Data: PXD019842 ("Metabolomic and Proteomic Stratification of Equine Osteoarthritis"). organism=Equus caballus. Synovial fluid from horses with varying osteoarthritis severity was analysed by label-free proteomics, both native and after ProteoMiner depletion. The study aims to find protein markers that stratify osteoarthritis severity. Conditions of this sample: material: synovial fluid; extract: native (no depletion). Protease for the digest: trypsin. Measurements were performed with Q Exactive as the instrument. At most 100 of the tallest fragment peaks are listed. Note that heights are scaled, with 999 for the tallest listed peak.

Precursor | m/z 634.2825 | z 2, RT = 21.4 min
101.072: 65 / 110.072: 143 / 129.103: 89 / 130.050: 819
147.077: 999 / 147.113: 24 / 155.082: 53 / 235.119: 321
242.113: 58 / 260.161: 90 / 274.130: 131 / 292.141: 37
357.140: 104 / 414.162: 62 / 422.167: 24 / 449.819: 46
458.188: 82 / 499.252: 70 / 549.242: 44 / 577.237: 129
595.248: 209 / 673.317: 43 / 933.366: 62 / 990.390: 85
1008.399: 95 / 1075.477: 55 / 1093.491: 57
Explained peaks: 147.077 is y1, 260.161 is y2, 673.317 is y7, 235.119 is b2, 292.141 is b3, 595.248 is b6, 1008.399 is b11, 130.050 is y1-NH3, 274.130 is b3-H2O, 577.237 is b6-H2O, 933.366 is b10-H2O, 990.390 is b11-H2O, 155.082 is int(PG), 242.113 is int(PGS), 357.140 is int(PGSD), 414.162 is int(PGSDG), 458.188 is int(PGSSE), 101.072 is immonium Q, 110.072 is immonium H
Candidate: HPGSSEPGSDGLQ
How sure: 0.90
Modified residues: none
Chemical formula: C51H78N16O22
Mass error: +2.2 ppm
Intensity explained: 90%
Bonds covered: 5 of 12
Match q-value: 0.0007
Residues whose order the peaks leave open: H1-P2, S4-E6, P7-G11